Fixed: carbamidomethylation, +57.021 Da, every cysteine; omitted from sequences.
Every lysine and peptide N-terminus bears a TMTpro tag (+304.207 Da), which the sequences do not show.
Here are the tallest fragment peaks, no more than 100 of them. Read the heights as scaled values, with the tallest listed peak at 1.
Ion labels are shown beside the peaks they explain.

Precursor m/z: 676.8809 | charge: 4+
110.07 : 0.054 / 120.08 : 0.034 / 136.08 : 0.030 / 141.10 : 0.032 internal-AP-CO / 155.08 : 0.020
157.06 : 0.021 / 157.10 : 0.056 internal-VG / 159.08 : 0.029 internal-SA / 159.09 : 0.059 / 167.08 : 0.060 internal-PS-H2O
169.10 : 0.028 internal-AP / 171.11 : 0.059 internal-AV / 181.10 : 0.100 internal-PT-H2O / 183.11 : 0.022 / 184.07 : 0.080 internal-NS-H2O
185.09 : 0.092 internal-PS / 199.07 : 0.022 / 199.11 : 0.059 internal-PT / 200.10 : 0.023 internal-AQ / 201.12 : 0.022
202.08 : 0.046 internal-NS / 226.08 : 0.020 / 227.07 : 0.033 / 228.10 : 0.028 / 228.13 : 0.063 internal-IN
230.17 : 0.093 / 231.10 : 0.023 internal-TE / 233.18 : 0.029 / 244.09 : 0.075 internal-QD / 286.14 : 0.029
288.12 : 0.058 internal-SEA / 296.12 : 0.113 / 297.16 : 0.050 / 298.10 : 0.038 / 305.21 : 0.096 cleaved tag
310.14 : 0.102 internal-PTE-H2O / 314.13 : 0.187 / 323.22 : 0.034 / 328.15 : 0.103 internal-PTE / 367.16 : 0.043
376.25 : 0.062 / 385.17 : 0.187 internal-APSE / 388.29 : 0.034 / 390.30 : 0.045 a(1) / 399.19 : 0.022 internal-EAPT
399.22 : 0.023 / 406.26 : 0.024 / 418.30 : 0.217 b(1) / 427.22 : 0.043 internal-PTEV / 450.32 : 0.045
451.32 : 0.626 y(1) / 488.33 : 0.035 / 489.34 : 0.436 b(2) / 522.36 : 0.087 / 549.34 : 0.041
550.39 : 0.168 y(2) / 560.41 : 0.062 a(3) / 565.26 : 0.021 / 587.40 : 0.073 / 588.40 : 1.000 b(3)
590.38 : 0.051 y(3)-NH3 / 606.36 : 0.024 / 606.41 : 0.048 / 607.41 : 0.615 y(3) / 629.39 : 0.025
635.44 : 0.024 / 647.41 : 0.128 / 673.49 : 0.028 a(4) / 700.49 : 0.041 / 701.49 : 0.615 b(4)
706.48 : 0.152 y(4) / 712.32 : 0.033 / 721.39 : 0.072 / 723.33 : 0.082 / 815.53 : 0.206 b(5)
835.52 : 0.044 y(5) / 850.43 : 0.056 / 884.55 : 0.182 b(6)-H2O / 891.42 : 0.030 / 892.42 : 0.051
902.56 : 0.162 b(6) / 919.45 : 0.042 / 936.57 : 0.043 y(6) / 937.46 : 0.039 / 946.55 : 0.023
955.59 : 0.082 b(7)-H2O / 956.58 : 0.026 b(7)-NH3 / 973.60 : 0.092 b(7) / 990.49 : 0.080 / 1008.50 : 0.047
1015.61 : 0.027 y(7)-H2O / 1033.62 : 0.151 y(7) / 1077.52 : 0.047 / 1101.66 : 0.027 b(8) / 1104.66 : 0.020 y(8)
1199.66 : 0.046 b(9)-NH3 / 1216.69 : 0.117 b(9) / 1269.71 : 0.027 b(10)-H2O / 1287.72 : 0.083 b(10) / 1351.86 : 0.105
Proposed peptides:
#1 IAVINSAQDAPSEAPTEVGVK | 99%
Calculated mass: 2703.4940 Da
Intensity explained: 74%
Cleavages seen: 18 of 20
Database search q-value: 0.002
Organism: Rattus norvegicus
Neutral mass: 2703.494 Da

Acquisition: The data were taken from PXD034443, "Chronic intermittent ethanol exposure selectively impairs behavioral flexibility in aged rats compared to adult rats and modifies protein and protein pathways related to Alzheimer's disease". Sample organism: Rattus norvegicus. Experimental condition: material: hippocampus; time: young adult (8 weeks old at start); tmt mix: ethanol gavage and water gavage rats; fraction: 1. Digestion was done with trypsin. The instrument used was Q Exactive HF.